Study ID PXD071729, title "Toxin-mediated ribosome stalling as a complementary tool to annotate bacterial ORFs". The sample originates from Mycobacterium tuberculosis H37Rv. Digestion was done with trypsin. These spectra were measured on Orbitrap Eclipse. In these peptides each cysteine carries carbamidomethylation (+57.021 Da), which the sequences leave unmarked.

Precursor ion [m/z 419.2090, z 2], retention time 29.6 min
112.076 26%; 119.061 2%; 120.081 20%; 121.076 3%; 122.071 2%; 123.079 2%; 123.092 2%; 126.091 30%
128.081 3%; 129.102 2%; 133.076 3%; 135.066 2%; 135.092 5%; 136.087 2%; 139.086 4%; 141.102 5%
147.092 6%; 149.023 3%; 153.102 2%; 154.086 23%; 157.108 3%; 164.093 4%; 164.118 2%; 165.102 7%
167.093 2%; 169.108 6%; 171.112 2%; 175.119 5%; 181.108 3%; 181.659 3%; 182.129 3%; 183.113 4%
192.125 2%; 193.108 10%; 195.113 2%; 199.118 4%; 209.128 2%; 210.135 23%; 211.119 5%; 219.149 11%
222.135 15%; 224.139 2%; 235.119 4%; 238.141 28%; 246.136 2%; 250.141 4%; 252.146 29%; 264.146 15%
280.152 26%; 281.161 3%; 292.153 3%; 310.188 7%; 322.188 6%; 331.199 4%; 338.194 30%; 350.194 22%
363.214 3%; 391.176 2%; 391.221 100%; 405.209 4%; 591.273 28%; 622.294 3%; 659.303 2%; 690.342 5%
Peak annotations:
y1 +R: 175.119
y3 +TE: 405.209
y5 +GE: 591.273
y6 +V: 690.342
y1-H2O: 157.108
a2: 219.149
imm(F): 120.081
Candidates:
  FVGETER	0.90
Formula: C36H56N10O13
Calculated monoisotopic mass: 836.4028 Da
Precursor mass error: +0.7 ppm
Protein: Proteasome-associated ATPase (mpa, P9WQN5)
Residues: 341-347